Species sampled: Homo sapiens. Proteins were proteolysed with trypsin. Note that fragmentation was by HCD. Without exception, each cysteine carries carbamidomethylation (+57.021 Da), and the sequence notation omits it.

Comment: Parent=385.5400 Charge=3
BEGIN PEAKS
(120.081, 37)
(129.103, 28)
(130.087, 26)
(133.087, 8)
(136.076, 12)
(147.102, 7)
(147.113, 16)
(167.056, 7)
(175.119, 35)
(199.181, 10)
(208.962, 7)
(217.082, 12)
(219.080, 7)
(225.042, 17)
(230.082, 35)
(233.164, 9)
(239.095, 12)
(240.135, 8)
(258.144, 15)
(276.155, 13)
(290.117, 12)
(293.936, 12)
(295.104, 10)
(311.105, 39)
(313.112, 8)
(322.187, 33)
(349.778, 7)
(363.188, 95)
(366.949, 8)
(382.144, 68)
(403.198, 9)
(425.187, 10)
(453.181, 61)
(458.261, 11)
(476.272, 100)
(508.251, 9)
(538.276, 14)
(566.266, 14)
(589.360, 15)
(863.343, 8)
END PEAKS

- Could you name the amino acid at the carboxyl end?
  K = lysine.

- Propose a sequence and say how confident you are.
  1. YM[Oxidation]AAIILSEK, good, 90%

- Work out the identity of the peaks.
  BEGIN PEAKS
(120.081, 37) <?>
(129.103, 28) <y1-H2O>
(130.087, 26) <y1-NH3>
(133.087, 8) <?>
(136.076, 12) <imm(Y)>
(147.102, 7) <?>
(147.113, 16) <y1>
(167.056, 7) <?>
(175.119, 35) <?>
(199.181, 10) <?>
(208.962, 7) <?>
(217.082, 12) <internal SE>
(219.080, 7) <internal M[Oxidation]A>
(225.042, 17) <?>
(230.082, 35) <?>
(233.164, 9) <?>
(239.095, 12) <?>
(240.135, 8) <?>
(258.144, 15) <y2-H2O>
(276.155, 13) <y2>
(290.117, 12) <internal M[Oxidation]AA>
(293.936, 12) <?>
(295.104, 10) <?>
(311.105, 39) <b2>
(313.112, 8) <?>
(322.187, 33) <?>
(349.778, 7) <?>
(363.188, 95) <y3>
(366.949, 8) <?>
(382.144, 68) <b3>
(403.198, 9) <internal M[Oxidation]AAI>
(425.187, 10) <a4>
(453.181, 61) <b4>
(458.261, 11) <y4-H2O>
(476.272, 100) <y4>
(508.251, 9) <?>
(538.276, 14) <?>
(566.266, 14) <b5>
(589.360, 15) <y5>
(863.343, 8) <?>
END PEAKS

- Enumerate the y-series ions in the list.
  y1, y2, y3, y4 and y5.

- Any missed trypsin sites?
  None.